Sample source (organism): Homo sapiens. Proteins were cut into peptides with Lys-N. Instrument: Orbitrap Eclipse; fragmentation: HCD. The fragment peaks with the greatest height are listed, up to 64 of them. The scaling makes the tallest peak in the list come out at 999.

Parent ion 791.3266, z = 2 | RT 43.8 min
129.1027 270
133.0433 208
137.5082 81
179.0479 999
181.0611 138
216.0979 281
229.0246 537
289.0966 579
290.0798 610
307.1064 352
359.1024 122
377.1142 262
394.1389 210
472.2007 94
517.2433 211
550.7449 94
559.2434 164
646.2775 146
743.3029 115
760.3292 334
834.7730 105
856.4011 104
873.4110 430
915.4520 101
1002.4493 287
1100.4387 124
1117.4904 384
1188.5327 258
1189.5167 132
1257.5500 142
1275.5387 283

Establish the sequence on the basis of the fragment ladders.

From precursor m/z 791.3266 and charge 2+, the neutral mass comes to 1580.639 Da.

y ions: C-terminus first, starting mass water plus a proton (19.018):
y1 179.0479: +160.0301 = C(+57.02)
y2 307.1064: +128.0585 = Q
y3 394.1389: +87.0325 = S
Last y -> MH+ (whole peptide): 1187.51 = a gap, not read here

b series read N-terminus first; origin at a proton (1.007):
b(n) 517.2433: +516.2360 = a gap, not read here
b(n) 646.2775: +129.0342 = E
b(n) 760.3292: +114.0517 = N
b(n) 873.4110: +113.0818 = L/I
b(n) 1002.4493: +129.0383 = E
b(n) 1117.4904: +115.0411 = D
b(n) 1188.5327: +71.0423 = A
The last b ion falls 375.10 short of MH+ minus water, which corresponds to a gap, not read here

Sequence with mass gaps: (516.2360 Da)ENLEDASQC(cam). Leu and Ile weigh the same, so both are written L.

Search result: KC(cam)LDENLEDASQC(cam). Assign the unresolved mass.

516.2360 = KC(cam)LD (calculated 516.237)
Peptide mass: 1580.645 Da (calculated).

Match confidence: secure
Fragment matches: {"179.05": "y1+", "290.08": "y2-NH3+", "289.10": "y2-H2O+", "873.41": "b7+", "1117.49": "b9+", "307.11": "y2+", "760.33": "b6+", "1002.45": "b8+", "1275.54": "b11+", "216.10": "internal-SQ", "377.11": "y3-NH3+", "1188.53": "b10+", "517.24": "b4+", "394.14": "y3+", "133.04": "C(cam) immonium", "559.24": "b9++", "646.28": "b5+", "1257.55": "b11-H2O+", "1100.44": "b9-NH3+", "743.30": "b6-NH3+", "472.20": "internal-LDEN"}